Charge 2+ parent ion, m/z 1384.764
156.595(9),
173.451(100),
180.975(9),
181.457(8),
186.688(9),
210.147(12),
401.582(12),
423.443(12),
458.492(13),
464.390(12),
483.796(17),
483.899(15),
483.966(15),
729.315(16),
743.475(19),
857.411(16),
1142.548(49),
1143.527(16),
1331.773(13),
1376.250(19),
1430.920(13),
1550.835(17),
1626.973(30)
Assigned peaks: -
Peptide matches: no reliable match
Measured neutral mass: 2767.513 Da

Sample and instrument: Conditions of this sample: material: cell lysate; treatment: vehicle (DMSO); time: 4 h. The digesting enzyme was trypsin. Run on Orbitrap Fusion.